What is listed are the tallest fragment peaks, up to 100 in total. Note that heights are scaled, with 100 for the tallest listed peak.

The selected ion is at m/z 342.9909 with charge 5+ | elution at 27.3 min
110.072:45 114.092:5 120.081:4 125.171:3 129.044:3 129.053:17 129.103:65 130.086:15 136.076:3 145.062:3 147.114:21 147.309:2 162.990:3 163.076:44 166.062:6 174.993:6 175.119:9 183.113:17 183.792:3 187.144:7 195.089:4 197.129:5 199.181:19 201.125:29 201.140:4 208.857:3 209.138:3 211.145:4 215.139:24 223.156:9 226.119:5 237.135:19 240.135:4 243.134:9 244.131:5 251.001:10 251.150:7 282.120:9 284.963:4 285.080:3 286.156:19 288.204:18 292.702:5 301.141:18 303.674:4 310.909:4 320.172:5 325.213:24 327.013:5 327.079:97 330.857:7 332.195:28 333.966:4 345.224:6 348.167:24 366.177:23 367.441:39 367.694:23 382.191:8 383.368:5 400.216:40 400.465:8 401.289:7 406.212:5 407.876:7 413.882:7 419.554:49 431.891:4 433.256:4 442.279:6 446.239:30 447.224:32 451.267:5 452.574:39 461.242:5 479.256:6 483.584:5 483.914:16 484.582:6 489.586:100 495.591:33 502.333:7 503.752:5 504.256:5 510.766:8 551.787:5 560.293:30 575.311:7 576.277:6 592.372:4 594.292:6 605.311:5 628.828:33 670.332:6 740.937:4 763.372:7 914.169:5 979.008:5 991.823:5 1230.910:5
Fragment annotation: 147.114 y1 +K, 332.195 y3 +GQ, 447.224 y4 +D, 575.311 y5 +K, 763.372 y7 +GM, 382.191 y7++, 446.239 y8++ +K, 503.752 y9++ +D, 560.293 y10++ +I, 628.828 y11++ +H, 419.554 y11+++, 452.574 y12+++ +V, 495.591 y13+++ +E, 129.103 y1-H2O, 130.086 y1-NH3, 551.787 y10-NH3++, 199.181 a2, 348.167 int EVH-H2O, 366.177 int EVH, 110.072 Imm-H, 504.256 y9++ isotope
Top candidate: ILEVHIDKGMKDGQK, 80% / IIEVHVEKGMKDGQK, 20%

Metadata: The biological material was derived from Homo sapiens. The digest was prepared with trypsin. Tandem mass spectra were obtained by HCD.